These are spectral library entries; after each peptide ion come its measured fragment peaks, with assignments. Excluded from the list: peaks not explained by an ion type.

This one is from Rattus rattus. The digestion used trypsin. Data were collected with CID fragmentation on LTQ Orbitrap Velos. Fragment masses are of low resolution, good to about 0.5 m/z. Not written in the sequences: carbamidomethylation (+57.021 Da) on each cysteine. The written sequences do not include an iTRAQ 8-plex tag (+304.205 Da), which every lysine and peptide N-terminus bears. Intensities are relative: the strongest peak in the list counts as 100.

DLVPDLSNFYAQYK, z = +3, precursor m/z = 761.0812
420.44[28%] [b1] | 451.33[100%] [y1] | 452.45[17%] [y1 M+1] | 533.24[29%] [b2] | 614.52[100%] [y2] | 615.51[17%] [y2 M+1] | 632.48[76%] [b3] | 633.61[20%] [b3 M+1] |
653.48[19%] [b9^2+] | 725.53[15%] [y3-17] | 813.57[29%] [y4] | 976.61[13%] [y5] | 1044.65[25%] [b7] | 1158.87[7%] [b8] | 1305.95[8%] [b9] | 1307.70[7%] [y8-17]
Match confidence: firm

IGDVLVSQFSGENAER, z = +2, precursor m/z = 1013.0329
304.33[8%] [y2] | 358.27[8%] [y3-17] | 390.45[14%] [a1] | 418.38[50%] [b1] | 472.30[5%] [y4-17] | 489.33[18%] [y4] | 590.38[48%] [b3] | 591.49[15%] [b3 M+1] |
661.61[7%] [a4] | 689.52[27%] [b4] | 762.57[14%] [y7] | 802.66[47%] [b5] | 803.69[9%] [b5 M+1] | 901.83[33%] [b6] | 902.71[13%] [b6 M+1] | 909.61[23%] [y8] |
910.59[11%] [y8 M+1] | 970.66[13%] [b7-18] | 1037.66[9%] [y9] | 1098.75[10%] [b8-18] | 1106.51[5%] [y10-18] | 1116.85[8%] [b8] | 1124.60[100%] [y10] | 1125.68[51%] [y10 M+1] |
1223.75[36%] [y11] | 1224.75[31%] [y11 M+1] | 1263.95[7%] [b9] | 1336.78[37%] [y12] | 1337.84[17%] [y12 M+1] | 1418.91[7%] [y13-17] | 1435.88[41%] [y13] | 1436.95[44%] [y13 M+1] |
1607.92[40%] [y15] | 1608.93[46%] [y15 M+1]
Match confidence: firm